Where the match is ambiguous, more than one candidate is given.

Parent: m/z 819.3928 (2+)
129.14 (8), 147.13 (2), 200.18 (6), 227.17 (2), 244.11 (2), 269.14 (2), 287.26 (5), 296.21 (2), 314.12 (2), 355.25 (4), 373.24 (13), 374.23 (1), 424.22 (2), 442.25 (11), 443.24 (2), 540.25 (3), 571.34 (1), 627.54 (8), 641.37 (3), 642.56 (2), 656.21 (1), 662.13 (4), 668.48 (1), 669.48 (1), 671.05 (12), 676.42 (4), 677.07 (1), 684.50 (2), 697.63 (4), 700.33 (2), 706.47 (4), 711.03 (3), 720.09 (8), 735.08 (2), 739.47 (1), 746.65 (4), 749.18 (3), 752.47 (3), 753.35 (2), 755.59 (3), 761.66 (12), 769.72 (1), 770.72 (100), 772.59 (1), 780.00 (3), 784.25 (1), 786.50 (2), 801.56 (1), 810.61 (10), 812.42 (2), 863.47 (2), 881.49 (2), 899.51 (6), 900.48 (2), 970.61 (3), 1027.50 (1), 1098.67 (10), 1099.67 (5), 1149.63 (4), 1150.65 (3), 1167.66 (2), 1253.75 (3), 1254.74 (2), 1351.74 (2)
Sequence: APGEANESIVVKES[+79.9663]K
Probability: 0.99
Modified residues: phosphorylation on S14 | Theoretical neutral mass: 1636.7709 Da | Bond coverage: 5 of 14 | Neutral mass: 1636.771 Da
Peak annotations:
y1-H2O 129.14
y1 147.13
y2-H2O 296.21
y2 314.12
b4 355.25
b6 540.25
y4 571.34
a7 641.37
b14-H3PO4^2 697.63
y6-NH3 752.47
p-H3PO4^2 770.72
p-H2O^2 810.61
y9 1098.67
y9 M+1 1099.67
a12 1167.66

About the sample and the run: Sample origin: Homo sapiens. Recorded for this sample: material: fresh frozen brain tissue; clinical group: normal brain. Run on Orbitrap Fusion Lumos. MS2 resolution: low (0.5 m/z tolerance).